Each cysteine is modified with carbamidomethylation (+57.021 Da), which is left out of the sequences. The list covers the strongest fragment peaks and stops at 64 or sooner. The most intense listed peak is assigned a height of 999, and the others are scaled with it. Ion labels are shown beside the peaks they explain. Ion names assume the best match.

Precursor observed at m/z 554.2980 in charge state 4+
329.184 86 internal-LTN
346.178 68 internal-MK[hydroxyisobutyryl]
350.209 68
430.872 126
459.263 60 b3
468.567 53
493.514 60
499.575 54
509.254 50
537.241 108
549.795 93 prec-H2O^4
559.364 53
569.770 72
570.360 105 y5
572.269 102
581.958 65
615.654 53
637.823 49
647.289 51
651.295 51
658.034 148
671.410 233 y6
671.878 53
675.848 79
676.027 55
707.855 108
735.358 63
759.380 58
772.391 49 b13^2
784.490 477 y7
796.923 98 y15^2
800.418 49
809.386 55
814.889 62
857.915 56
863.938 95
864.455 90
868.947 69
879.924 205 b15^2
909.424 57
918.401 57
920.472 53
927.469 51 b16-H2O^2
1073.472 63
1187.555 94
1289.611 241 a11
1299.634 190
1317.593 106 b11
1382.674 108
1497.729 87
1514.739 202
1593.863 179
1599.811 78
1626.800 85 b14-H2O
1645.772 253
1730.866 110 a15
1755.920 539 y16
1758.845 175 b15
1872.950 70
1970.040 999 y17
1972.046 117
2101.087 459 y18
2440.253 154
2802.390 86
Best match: LMK[hydroxyisobutyryl]YGGHGYSHILTNIVPK (90%)
Theoretical neutral mass: 2213.1667 Da
Precursor mass error: -1.7 ppm
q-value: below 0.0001
Protein: N-acetyltaurine hydrolase (Pter, Q60866)
Protein's organism: Mus musculus

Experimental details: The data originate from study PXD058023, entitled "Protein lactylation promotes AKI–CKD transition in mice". Organism of origin: Mus musculus. Conditions of this sample: material: kidney. Digestion of the proteins employed trypsin. Tandem mass spectra were obtained on timsTOF Pro. Peaks come from MaxQuant's processed lists, in which most multiply charged fragments are given as 1+.